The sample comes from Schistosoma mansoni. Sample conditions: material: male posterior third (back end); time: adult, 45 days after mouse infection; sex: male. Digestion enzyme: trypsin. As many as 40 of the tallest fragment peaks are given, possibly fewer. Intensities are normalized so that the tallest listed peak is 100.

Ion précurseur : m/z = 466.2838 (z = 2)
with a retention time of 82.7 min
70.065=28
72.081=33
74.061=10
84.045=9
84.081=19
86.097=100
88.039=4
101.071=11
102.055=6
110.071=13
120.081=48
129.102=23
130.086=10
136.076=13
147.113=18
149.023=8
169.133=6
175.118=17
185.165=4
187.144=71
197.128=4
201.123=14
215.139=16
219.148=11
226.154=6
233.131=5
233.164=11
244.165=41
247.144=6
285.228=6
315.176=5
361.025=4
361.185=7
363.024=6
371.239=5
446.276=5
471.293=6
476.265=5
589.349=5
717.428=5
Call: TLFVGGIPK
Certainty: very strong, 99%
Modifications: none
Molecular formula: C45H74N10O11
Calculated mass: 930.5539 Da
Error: -0.9 ppm
Bond coverage: 4 of 8
Protein: RRM domain-containing protein (A0A5K4EZF5)
Order not fixed by the main ion series: T1-L2, F3-V4, G5-I7
What each peak is:
70.065=28 (immonium P)
72.081=33 (immonium V)
74.061=10 (a1+)
84.045=9 (unassigned)
84.081=19 (immonium K-NH3)
86.097=100 (immonium L/I)
88.039=4 (unassigned)
101.071=11 (unassigned)
102.055=6 (unassigned)
110.071=13 (unassigned)
120.081=48 (immonium F)
129.102=23 (y1-H2O+)
130.086=10 (y1-NH3+)
136.076=13 (unassigned)
147.113=18 (y1+)
149.023=8 (unassigned)
169.133=6 (unassigned)
175.118=17 (unassigned)
185.165=4 (unassigned)
187.144=71 (a2+)
197.128=4 (b2-H2O+)
201.123=14 (unassigned)
215.139=16 (b2+)
219.148=11 (internal-FV-CO)
226.154=6 (y2-H2O+)
233.131=5 (unassigned)
233.164=11 (unassigned)
244.165=41 (y2+)
247.144=6 (internal-FV)
285.228=6 (unassigned)
315.176=5 (unassigned)
361.025=4 (unassigned)
361.185=7 (internal-FVGG)
363.024=6 (unassigned)
371.239=5 (unassigned)
446.276=5 (unassigned)
471.293=6 (y5+)
476.265=5 (unassigned)
589.349=5 (unassigned)
717.428=5 (y7+)